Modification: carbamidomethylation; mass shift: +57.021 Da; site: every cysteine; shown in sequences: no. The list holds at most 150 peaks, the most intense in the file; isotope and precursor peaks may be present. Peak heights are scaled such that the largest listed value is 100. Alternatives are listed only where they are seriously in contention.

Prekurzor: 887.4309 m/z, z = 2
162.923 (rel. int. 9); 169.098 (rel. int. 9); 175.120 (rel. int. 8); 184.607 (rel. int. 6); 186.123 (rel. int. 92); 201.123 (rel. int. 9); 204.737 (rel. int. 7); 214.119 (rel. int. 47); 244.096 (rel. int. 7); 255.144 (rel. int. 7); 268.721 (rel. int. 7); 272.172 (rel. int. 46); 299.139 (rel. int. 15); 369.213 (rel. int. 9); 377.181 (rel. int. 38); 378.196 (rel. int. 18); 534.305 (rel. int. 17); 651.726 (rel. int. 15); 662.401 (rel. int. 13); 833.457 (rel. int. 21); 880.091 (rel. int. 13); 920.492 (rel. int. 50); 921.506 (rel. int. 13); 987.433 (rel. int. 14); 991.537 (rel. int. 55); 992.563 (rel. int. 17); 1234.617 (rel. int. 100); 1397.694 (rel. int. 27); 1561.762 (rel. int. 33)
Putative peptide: NVYYNEASGNKYVPR
Estimated confidence: 99%
Mods: none | Theoretical neutral mass: 1772.8482 Da | Precursor error: -0.5 ppm | Bond coverage: 10 of 14 | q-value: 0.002 | Measured neutral mass: 1772.847 Da | Termini: one end was not made by the enzyme | Stretches of unproven order: N1-V2, N5-E6, G9-N10, Y12-V13
Identified fragments: y1 175.12 | a2 186.12 | b2 214.12 | y2-NH3 255.14 | y2 272.17 | b3 377.18 | y4 534.31 | y5 662.40 | y7 833.46 | y8 920.49 | y9 991.54 | y11 1234.62 | y12 1397.69

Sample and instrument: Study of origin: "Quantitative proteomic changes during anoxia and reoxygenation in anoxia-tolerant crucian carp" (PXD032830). The study asks how the proteome of the anoxia-tolerant crucian carp responds to anoxia and reoxygenation. Brain, heart and liver from fish kept in normoxia, five days of anoxia, or five days of anoxia plus one day of reoxygenation (six fish per group) were analysed by label-free proteomics. Tissue lysis, acetone precipitation, reduction and alkylation, trypsin digestion, ZipTip C18 cleanup; nano-LC on a 50 cm PepMap C18 column with a Q Exactive, data-dependent top-10 HCD, label-free quantification. Conditions of this sample: organism: Carassius carassius. The digestion used trypsin. Source instrument: Q Exactive.